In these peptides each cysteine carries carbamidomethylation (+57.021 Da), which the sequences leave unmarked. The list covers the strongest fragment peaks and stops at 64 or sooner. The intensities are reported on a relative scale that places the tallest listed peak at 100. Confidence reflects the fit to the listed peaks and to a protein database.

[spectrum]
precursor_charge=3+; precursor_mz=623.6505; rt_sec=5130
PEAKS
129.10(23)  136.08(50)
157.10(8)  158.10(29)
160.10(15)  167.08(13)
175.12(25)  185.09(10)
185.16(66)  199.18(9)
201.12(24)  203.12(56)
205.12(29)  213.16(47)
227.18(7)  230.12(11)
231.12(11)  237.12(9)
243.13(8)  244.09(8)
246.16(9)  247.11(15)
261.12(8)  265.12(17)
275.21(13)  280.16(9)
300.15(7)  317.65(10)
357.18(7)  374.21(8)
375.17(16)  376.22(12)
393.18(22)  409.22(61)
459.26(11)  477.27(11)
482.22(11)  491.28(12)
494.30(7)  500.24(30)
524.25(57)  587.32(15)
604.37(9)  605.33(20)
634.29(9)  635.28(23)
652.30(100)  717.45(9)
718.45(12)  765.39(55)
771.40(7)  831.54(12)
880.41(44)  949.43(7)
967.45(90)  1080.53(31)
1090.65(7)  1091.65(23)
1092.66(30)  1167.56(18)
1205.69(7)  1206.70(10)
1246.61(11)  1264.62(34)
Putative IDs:
- LVYTQPSLSDIQDYAR	firm
PTMs: none; Elemental formula: C83H129N21O28; Error: -1.0 ppm; Intensity explained: 75%; Bonds covered: 14 of 15; Protein match: Nicotinate phosphoribosyltransferase (IGS65_005590, A0AAX1K0Z5); Protein positions: 422-437; Taxon: Streptococcus mutans; Order not shown by the fragments: L1-V2
Interpreted peaks:
y5	652.30
y8	967.45
a2	185.16
y3	409.22
y4	524.25
y6	765.39
imm(Y)	136.08
b2	213.16
y7	880.41
y11	1264.62
y9	1080.53
int(PSLSD)	500.24
y3^2	205.12
y1	175.12
int(SL)	201.12
y5-17	635.28
int(YTQ)	393.18
b5	605.33
y10	1167.56
int(YT)	265.12
int(YTQ-18)	375.17
int(YT-18)	247.11
b5-18	587.32
int(PS-18)	167.08
b3	376.22
y11-18	1246.61
int(TQ)	230.12
b4-18	459.26
b4	477.27
int(PS)	185.09
y5-18^2	317.65
y5-18	634.29
int(YT-28)	237.12
y2	246.16
int(QD)	244.09
int(PS-28)	157.10
int(DIQ)	357.18
b7-18	771.40
y8-18	949.43

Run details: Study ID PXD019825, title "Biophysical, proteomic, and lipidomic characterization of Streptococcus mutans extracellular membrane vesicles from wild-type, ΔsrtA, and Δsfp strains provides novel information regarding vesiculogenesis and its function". The sample material stems from Streptococcus mutans serotype C. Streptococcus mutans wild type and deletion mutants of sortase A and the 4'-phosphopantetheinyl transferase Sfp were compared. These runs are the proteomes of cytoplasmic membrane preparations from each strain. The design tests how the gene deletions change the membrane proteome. Bligh and Dyer protein extraction, trypsin/Lys-C digestion, nanoLC on C18 with a 260 min gradient, Q Exactive HF Orbitrap, label-free, data-dependent acquisition. Recorded for this sample: material: cytoplasmic membrane; medium: Terleckyj defined medium; genotype: srtA deletion. Proteolytic enzyme: trypsin. Instrument of acquisition: Q Exactive HF.